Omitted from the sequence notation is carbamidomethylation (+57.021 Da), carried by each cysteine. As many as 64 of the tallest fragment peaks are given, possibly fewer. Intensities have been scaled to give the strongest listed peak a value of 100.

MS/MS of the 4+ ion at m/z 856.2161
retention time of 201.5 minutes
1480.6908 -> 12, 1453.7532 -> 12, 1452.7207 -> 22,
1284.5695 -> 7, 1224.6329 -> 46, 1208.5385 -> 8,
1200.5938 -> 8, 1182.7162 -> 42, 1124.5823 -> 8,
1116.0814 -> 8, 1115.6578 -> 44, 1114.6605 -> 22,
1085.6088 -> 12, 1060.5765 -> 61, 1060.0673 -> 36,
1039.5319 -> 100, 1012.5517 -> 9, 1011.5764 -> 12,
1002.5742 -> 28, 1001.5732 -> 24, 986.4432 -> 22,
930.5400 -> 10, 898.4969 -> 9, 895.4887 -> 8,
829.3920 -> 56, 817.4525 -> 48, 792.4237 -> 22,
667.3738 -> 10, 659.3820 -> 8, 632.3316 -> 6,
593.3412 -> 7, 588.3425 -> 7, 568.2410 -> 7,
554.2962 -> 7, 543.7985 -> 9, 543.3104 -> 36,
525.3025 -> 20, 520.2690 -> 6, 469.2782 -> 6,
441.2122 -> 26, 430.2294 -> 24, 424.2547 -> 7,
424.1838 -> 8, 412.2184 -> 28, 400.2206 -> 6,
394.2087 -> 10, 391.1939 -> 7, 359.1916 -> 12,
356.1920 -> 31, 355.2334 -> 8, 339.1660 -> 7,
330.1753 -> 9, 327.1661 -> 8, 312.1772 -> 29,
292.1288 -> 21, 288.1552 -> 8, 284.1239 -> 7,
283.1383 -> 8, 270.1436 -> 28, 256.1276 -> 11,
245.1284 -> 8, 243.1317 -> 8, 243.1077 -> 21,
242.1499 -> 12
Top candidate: STVAALLQNLYQPTGGQLLLDGKPLPQYEHR via the M+1 peak [85%]
Theoretical neutral mass: 3419.8201 Da
Matched intensity: 55%
Identified fragments: y2 312.18 | y6 829.39 | y8 1039.53 | y8^2 520.27 | y10 1224.63 | y19^2 1060.07 | b3 288.16 | b4 359.19 | b5 430.23 | b6 543.31 | b9 898.50 | b10 1011.58 | y15-NH3^2 895.49 | b3-H2O 270.14 | b5-H2O 412.22 | b6-H2O 525.30 | internal-LQ 242.15 | internal-QN 243.11 | internal-PTG 256.13 | internal-YQ 292.13 | internal-QPT 327.17 | internal-LLQ 355.23 | internal-LQN 356.19 | internal-NLY 391.19 | internal-LLQN 469.28 | y19^2 13C 1060.58

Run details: This one is from Homo sapiens. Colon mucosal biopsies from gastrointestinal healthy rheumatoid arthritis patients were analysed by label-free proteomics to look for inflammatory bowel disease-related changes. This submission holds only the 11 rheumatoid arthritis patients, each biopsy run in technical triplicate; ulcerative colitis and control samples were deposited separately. Recorded for this sample: material: colon mucosa biopsy; clinical group: rheumatoid arthritis, gastrointestinal healthy; method: label-free LC-MS/MS, Q Exactive Plus, positive DDA. Digest: trypsin. Which fragmentation method? HCD.